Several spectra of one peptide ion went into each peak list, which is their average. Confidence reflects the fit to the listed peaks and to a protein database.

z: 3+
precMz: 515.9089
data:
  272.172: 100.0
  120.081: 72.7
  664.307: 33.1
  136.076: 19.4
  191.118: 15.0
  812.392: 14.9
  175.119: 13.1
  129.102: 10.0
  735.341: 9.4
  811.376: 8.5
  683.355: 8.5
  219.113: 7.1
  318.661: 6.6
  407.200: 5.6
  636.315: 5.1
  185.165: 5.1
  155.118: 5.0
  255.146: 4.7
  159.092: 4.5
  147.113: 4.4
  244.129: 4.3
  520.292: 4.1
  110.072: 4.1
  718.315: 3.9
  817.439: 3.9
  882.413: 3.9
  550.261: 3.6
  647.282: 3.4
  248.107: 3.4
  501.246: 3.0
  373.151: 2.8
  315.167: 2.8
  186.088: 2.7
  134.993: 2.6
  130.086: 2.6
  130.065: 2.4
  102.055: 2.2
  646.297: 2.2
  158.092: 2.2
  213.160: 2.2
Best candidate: KDAWYFANYDPR (confident)
Elemental formula: C73H96N18O20
Explained intensity: 79%
Order not fixed by the main ion series: K1-D2, Y9-D10
Annotated peaks: 120.081 is F immonium | 136.076 is Y immonium | 158.092 is internal AN-CO | 159.092 is W immonium | 175.119 is y1 | 186.088 is internal AN | 191.118 is internal FA-CO | 219.113 is internal FA | 244.129 is b2 | 255.146 is y2-NH3 | 272.172 is y2 | 315.167 is b3 | 373.151 is internal DAW | 501.246 is b4 | 550.261 is y4 | 636.315 is a5 | 646.297 is b5-H2O | 647.282 is b5-NH3 | 664.307 is b5 | 718.315 is y6-NH3 | 735.341 is y6 | 811.376 is b6 | 882.413 is b7

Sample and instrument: Sample source (organism): Escherichia coli. The experiment used HCD for fragmentation.